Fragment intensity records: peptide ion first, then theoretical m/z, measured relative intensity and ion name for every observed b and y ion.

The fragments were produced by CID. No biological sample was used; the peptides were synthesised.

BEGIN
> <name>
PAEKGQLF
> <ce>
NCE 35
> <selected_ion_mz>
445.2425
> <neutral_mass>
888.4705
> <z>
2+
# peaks
(166.09,32%) <y1>
(169.10,15%) <b2>
(213.62,3%) <b4²⁺>
(242.13,4%) <b5²⁺>
(279.17,14%) <y2>
(298.14,15%) <b3>
(306.16,2%) <b6²⁺>
(361.20,2%) <y6²⁺>
(362.70,100%) <b7²⁺>
(396.72,10%) <y7²⁺>
(407.23,27%) <y3>
(426.23,9%) <b4>
(464.25,4%) <y4>
(483.26,2%) <b5>
(592.35,9%) <y5>
(611.31,21%) <b6>
(721.39,40%) <y6>
(724.40,47%) <b7>
(792.43,24%) <y7>
END

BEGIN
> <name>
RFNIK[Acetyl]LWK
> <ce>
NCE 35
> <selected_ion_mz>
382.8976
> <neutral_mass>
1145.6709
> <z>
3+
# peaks
(147.11,7%) <y1>
(223.64,6%) <y3²⁺>
(266.16,4%) <b4²⁺>
(304.18,3%) <b2>
(308.69,12%) <y4²⁺>
(333.19,31%) <y2>
(351.21,85%) <b5²⁺>
(365.24,28%) <y5²⁺>
(407.75,19%) <b6²⁺>
(418.22,30%) <b3>
(422.26,3%) <y6²⁺>
(446.28,69%) <y3>
(495.79,2%) <y7²⁺>
(500.79,100%) <b7²⁺>
(531.30,9%) <b4>
(616.38,26%) <y4>
(701.41,11%) <b5>
(814.49,2%) <b6>
END

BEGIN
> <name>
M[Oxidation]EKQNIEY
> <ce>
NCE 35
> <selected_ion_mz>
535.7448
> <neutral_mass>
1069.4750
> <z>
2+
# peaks
(182.08,14%) <y1>
(277.09,3%) <b2>
(311.12,12%) <y2>
(380.69,8%) <b6²⁺>
(397.71,2%) <y6²⁺>
(405.18,5%) <b3>
(424.21,1%) <y3>
(445.21,100%) <b7²⁺>
(462.23,7%) <y7²⁺>
(647.28,5%) <b5>
(666.31,2%) <y5>
(760.37,45%) <b6>
(794.40,3%) <y6>
(889.41,32%) <b7>
END

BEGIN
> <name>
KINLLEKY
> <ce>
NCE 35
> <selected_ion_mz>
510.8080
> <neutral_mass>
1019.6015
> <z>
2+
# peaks
(182.08,33%) <y1>
(242.19,10%) <b2>
(291.70,3%) <b5²⁺>
(310.18,36%) <y2>
(356.23,11%) <b3>
(390.22,2%) <y6²⁺>
(420.27,23%) <b7²⁺>
(439.22,16%) <y3>
(446.76,1%) <y7²⁺>
(469.31,15%) <b4>
(552.30,22%) <y4>
(582.40,31%) <b5>
(665.39,13%) <y5>
(711.44,100%) <b6>
(779.43,54%) <y6>
(839.53,61%) <b7>
(892.51,47%) <y7>
END